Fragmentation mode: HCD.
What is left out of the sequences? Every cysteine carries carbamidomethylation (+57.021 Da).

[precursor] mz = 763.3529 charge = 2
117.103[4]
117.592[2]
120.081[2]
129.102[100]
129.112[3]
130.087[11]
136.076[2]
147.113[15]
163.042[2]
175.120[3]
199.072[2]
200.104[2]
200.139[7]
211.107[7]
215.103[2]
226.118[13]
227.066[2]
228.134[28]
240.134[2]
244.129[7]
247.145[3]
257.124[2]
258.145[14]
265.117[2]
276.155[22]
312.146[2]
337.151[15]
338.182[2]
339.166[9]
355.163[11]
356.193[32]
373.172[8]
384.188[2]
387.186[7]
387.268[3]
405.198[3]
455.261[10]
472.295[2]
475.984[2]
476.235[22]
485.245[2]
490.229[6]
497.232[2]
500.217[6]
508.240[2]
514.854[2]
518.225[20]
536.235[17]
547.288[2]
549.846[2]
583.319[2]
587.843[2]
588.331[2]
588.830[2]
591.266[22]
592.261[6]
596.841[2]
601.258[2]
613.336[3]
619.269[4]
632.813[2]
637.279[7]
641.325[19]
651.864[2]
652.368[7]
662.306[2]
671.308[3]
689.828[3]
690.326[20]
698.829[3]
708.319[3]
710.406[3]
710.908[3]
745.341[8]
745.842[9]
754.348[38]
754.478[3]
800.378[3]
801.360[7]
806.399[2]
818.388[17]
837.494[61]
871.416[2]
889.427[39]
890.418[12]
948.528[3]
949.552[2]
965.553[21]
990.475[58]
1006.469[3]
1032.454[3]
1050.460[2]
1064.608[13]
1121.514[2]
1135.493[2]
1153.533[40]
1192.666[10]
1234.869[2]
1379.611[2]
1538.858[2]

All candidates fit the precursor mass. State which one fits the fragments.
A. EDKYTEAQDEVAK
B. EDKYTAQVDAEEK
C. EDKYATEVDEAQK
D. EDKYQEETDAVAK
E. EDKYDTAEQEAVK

Best fit: B
Counting the matched b and y ions gives 10 for A, 19 for B, 10 for C, 8 for D and 8 for E.

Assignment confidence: firm
Ions assigned: 147.11 y1 +K, 276.16 y2 +E, 405.20 y3 +E, 476.24 y4 +A, 591.27 y5 +D, 690.33 y6 +V, 818.39 y7 +Q, 889.43 y8 +A, 990.48 y9 +T, 1153.53 y10 +Y, 641.33 y11(2+) +K, 698.83 y12(2+) +D, 373.17 b3 +EDK, 536.24 b4 +Y, 637.28 b5 +T, 708.32 b6 +A, 1050.46 b9 +QVD, 1121.51 b10 +A, 1379.61 b12 +EE, 129.10 y1-H2O, 130.09 y1-NH3, 258.15 y2-H2O, 387.19 y3-H2O, 337.15 y6-NH3(2+), 800.38 y7-H2O, 801.36 y7-NH3, 871.42 y8-H2O, 632.81 y11-NH3(2+), 689.83 y12-H2O(2+), 227.07 b2-H2O, 355.16 b3-H2O, 518.23 b4-H2O, 619.27 b5-H2O, 1032.45 b9-H2O, 508.24 a4, 754.35 precursor-H2O(2+), 200.10 AQ internal, 200.14 QV-CO internal, 215.10 VD internal, 228.13 QV internal, 244.13 DK internal, 265.12 YT internal, 136.08 Y immonium